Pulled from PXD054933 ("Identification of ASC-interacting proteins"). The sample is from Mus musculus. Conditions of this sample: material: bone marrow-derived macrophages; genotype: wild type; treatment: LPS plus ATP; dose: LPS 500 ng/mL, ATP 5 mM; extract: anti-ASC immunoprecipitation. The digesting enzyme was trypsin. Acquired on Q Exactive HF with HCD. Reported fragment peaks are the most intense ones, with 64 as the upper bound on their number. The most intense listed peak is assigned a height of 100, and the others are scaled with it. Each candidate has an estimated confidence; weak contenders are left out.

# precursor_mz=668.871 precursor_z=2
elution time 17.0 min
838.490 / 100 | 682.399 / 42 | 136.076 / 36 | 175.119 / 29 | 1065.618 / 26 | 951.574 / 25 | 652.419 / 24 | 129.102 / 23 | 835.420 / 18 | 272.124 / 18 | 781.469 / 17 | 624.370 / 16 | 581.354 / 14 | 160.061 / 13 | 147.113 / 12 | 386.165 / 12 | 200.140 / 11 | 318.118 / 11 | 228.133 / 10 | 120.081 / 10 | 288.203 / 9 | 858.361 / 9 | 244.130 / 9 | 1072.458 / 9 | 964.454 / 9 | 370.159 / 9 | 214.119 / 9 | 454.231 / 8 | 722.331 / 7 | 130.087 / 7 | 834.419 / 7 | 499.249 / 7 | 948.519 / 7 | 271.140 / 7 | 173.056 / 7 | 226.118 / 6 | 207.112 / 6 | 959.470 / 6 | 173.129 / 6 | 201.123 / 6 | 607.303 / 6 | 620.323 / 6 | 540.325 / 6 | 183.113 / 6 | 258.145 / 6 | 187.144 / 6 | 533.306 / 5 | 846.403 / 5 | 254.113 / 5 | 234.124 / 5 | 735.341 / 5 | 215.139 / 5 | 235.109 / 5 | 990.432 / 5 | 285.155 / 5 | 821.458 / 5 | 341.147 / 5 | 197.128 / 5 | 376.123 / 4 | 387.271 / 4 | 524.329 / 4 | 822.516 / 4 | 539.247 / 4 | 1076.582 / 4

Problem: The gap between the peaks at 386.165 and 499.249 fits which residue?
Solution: Between the peaks lies a gap of 113.084, matching leucine or isoleucine (L/I), for which the residue mass is 113.084.

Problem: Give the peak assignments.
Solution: 173.056 [b2+] | 173.129 [internal VT-CO] | 175.119 [y1+] | 183.113 [internal VT-H2O] | 200.140 [internal NL-CO] | 201.123 [internal VT] | 214.119 [internal VN] | 228.133 [internal NL] | 244.130 [a3+] | 254.113 [b3-H2O+] | 258.145 [internal GVT] | 271.140 [internal GVN] | 272.124 [b3+] | 285.155 [internal NLG] | 288.203 [y2+] | 386.165 [b4+] | 387.271 [y3+] | 499.249 [b5+] | 524.329 [y4+] | 539.247 [b6-NH3+] | 581.354 [y5+] | 682.399 [y6+] | 781.469 [y7+] | 821.458 [y8-NH3+] | 838.490 [y8+] | 951.574 [y9+] | 1065.618 [y10+]

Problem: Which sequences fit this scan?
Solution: DGVNLGVTGHVLR
Certainty: near certain, 99%

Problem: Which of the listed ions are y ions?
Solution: y1, y2, y3, y4, y5, y6, y7, y8, y9 and y10.

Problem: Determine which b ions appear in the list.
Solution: b2, b3, b4 and b5.